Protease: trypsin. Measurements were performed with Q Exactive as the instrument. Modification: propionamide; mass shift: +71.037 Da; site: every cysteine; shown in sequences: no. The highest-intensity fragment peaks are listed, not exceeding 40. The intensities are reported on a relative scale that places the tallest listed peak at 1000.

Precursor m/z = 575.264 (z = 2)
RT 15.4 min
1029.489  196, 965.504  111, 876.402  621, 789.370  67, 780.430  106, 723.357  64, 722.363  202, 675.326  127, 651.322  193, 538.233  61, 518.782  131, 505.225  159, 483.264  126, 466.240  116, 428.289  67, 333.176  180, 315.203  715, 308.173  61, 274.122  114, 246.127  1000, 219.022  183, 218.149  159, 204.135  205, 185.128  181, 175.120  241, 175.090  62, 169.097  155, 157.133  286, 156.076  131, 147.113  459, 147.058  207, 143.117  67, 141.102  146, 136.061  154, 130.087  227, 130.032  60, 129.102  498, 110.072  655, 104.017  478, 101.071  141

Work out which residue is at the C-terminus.
The residue is lysine (K).

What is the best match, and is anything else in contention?
CVSNVAGDGEK
Match probability: 99%

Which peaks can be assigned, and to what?
- y1-H2O, 129.102
- y1-NH3, 130.087
- a1, 147.058
- y1, 147.113
- a2, 246.127
- b2, 274.122
- y3, 333.176
- y5, 505.225
- y7, 675.326
- y8, 789.370
- y9, 876.402

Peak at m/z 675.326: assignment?
m/z 675.326 is y7: the last 7 residues (VAGDGEK), charge 1+.

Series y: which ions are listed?
y1, y3, y5, y7, y8 and y9.